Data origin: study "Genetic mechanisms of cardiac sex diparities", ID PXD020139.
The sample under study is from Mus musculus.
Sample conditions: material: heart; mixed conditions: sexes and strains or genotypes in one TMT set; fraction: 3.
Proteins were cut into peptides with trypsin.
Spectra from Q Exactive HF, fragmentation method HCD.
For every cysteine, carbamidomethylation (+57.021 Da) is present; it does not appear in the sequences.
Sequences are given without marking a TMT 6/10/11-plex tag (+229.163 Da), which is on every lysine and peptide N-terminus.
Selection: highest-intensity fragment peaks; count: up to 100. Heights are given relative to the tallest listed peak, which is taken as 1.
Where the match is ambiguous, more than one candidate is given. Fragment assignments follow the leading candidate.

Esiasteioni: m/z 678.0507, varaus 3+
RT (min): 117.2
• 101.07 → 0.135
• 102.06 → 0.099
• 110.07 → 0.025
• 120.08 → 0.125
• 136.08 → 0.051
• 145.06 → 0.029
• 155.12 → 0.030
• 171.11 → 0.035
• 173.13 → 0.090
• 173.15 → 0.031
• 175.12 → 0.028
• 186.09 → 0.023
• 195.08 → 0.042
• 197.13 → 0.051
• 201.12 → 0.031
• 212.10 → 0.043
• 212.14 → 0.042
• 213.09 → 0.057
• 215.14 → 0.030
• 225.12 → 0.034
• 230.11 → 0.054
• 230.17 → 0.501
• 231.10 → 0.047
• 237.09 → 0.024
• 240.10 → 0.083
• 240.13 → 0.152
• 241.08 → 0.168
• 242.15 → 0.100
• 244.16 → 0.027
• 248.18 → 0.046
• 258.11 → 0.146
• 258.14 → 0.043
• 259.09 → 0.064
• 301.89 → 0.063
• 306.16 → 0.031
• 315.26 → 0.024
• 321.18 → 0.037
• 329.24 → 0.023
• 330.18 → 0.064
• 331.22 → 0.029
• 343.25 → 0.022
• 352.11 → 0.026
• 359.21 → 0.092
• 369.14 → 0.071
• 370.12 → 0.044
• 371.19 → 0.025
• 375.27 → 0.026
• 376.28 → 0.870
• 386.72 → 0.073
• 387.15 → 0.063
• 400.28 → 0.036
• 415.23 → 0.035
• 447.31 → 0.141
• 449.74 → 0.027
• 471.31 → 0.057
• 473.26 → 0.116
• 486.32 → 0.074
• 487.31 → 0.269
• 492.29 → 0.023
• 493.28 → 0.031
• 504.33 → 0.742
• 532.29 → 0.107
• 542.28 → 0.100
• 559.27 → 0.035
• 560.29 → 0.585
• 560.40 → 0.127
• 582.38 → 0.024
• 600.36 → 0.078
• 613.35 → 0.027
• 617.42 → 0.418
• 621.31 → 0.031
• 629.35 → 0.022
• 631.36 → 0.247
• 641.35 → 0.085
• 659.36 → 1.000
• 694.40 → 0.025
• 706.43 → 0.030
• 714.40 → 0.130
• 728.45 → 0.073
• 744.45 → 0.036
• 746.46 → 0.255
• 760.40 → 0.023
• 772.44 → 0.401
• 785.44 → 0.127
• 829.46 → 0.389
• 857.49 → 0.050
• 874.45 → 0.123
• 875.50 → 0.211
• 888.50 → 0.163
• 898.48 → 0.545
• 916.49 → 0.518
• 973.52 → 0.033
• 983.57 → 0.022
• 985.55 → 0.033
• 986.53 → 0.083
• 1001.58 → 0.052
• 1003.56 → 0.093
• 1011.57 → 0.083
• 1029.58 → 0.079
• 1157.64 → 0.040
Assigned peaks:
376.28,y(1)
504.33,y(2)
617.42,y(3)
746.46,y(4)
875.50,y(5)
1003.56,y(6)
359.21,b(1)
473.26,b(2)
560.29,b(3)
659.36,b(4)
772.44,b(5)
829.46,b(6)
916.49,b(7)
1029.58,b(8)
1157.64,b(9)
486.32,y(2)-H2O
487.31,y(2)-NH3
244.16,y(2)-NH3 2+
728.45,y(4)-H2O
857.49,y(5)-H2O
985.55,y(6)-H2O
986.53,y(6)-NH3
493.28,y(6)-H2O 2+
542.28,b(3)-H2O
641.35,b(4)-H2O
898.48,b(7)-H2O
1011.57,b(8)-H2O
331.22,a(1)
532.29,a(3)
631.36,a(4)
744.45,a(5)
888.50,a(7)
1001.58,a(8)
145.06,int GS
171.11,int LG
173.13,int SI-CO
201.12,int SI
230.11,int QE-CO
231.10,int EE-CO
240.10,int QE-H2O
240.13,int LGS-H2O
241.08,int EE-H2O
242.15,int IQ
258.11,int QE
258.14,int LGS
259.09,int EE
369.14,int QEE-H2O
371.19,int IQE
387.15,int QEE
101.07,immonium Q
102.06,immonium E
230.17,whole tag
Likeliest peptide: ENSVLGSIQEELQK - 99%
Mods: only the fixed ones
Bonds covered: 13 of 13
From protein: Inactive ADP-ribosyltransferase ARH2 (Adprhl1, Q8BGK2)
Position in protein: 25-38
Taxon: Mus musculus
Measured neutral mass: 2031.130 Da
Residues the ladder does not order: none